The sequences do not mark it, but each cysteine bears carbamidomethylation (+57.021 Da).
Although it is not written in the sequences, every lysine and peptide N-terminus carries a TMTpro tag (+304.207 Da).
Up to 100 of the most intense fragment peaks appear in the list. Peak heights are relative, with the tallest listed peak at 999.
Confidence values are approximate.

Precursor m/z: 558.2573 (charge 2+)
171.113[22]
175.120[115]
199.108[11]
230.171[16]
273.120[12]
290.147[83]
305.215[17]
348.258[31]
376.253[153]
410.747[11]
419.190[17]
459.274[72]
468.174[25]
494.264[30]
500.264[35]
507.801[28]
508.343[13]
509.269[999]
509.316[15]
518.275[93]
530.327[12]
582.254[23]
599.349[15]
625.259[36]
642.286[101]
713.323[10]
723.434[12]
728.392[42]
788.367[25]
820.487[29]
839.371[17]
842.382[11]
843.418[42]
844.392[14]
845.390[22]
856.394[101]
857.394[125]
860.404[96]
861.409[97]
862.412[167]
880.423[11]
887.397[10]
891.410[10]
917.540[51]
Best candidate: APGS[Phospho]EDR
Chance of being right: 0.99
Molecular formula: C36[13C]7H72N11[15N]2O19P; Theoretical neutral mass: 1114.4981 Da; Matched intensity: 57%; Backbone bonds with an ion: 5 of 6; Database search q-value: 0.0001; Precursor neutral mass: 1114.500 Da; Residues the ladder does not order: P2-G3
Fragment ions:
- 175.120: y1
- 290.147: y2
- 419.190: y3
- 376.253: b1
- 530.327: b3
- 273.120: y2-NH3
- 642.286: y6-H3PO4
- 599.349: b4-H3PO4
- 728.392: b5-H3PO4
- 843.418: b6-H3PO4
- 348.258: a1
- 509.269: prec-H3PO4²⁺
- 305.215: cleaved tag

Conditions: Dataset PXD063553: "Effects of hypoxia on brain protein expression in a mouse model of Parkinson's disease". The origin of the sample is Mus musculus. Experimental condition: strain: C57BL/6J; material: substantia nigra; extract: phosphopeptide enrichment (Fe-NTA); method: TMTpro multiplex, Orbitrap LC-MS/MS; mixed conditions: alpha-synuclein monomer or preformed fibril injection, normoxia (21% oxygen) or hypoxia (11% oxygen). Proteins were digested with trypsin. Precursor fragmentation: HCD.